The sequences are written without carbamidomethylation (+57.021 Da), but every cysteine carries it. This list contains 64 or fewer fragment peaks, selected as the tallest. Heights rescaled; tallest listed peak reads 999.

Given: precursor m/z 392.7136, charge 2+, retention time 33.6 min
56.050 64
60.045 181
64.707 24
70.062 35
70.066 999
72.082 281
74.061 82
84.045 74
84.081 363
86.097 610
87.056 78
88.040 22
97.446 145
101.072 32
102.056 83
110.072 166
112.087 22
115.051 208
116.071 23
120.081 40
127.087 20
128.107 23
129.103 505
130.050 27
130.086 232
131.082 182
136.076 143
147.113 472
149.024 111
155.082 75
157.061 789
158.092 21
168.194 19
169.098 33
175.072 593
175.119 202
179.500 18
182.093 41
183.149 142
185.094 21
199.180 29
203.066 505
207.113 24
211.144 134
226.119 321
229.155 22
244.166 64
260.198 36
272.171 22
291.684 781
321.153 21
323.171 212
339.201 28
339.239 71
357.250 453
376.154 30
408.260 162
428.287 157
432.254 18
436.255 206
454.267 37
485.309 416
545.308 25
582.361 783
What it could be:
1) SDPGAPIK (confident, 99%)
Mods: none
Calculated mass: 783.4127 Da
Explained intensity: 71%
Backbone bonds with an ion: 6 of 7
From protein: Myosin phosphatase Rho-interacting protein (Mprip, Q5SWZ5)
Species: Mus musculus
Observed mass: 783.413 Da
Marked peaks: a1 60.05, imm. P 70.07, imm. K-NH3 84.08, imm. L/I 86.10, imm. D 88.04, internal-PG-CO 127.09, y1-H2O 129.10, y1-NH3 130.09, y1 147.11, internal-PG 155.08, internal-AP 169.10, a2 175.07, internal-PI-CO 183.15, b2 203.07, internal-PI 211.14, internal-PGA 226.12, y2 260.20, y6 2+ 291.68, internal-PGAP 323.17, internal-GAPI 339.20, y3-H2O 339.24, y3 357.25, y4 428.29, internal-PGAPI 436.26, y5 485.31, y6 582.36

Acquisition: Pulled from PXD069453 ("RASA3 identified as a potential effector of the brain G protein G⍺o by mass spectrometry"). The origin of the sample is Mus musculus. Sample details: material: whole brain lysate immunoprecipitate; treatment: control IgG IP; extract: gel plug in-gel tryptic digest. Digest: trypsin. Mass spectrometer: Q Exactive Plus. Fragmentation method: HCD.